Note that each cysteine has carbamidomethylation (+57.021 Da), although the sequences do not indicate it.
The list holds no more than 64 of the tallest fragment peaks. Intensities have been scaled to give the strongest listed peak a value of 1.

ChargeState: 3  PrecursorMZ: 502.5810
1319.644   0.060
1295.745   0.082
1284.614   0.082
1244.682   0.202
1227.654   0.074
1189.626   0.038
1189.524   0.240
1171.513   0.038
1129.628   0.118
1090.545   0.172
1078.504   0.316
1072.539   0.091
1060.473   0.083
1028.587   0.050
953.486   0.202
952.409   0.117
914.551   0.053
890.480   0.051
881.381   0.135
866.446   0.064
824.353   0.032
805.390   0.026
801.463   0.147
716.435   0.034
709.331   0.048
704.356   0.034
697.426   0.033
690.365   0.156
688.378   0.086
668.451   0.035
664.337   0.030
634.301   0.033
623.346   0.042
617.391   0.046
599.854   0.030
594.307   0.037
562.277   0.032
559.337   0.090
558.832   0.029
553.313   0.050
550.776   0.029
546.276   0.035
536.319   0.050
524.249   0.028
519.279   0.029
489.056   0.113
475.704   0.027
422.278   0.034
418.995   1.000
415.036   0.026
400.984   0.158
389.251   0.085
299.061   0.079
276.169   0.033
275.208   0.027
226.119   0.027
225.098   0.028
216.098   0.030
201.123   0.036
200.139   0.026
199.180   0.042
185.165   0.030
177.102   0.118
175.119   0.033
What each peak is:
- 175.119: y1 +R
- 276.169: y2 +T
- 389.251: y3 +I
- 536.319: y4 +F
- 623.346: y5 +S
- 866.446: y7 +GW
- 953.486: y8 +S
- 1090.545: y9 +H
- 594.307: y10²⁺ +P
- 1072.539: y9-H2O
- 1284.614: y11-NH3
- 952.409: b9-H2O
- 177.102: a2
Proposed peptide: GFNPHSGWSFITR
How sure: near certain
Precursor mass error: +0.0 ppm | Share of listed intensity explained: 21% | Species: Candida albicans | Precursor neutral mass: 1504.721 Da | Residues whose order the peaks leave open: G1-N3, G7-W8

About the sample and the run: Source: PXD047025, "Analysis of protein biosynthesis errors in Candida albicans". The sample material stems from Candida albicans. Sample details: strain: T0; genotype: wild type; material: cells; medium: YPD; time: exponential phase (OD 1.0-1.5). The protease here was trypsin. Instrument of acquisition: Q Exactive.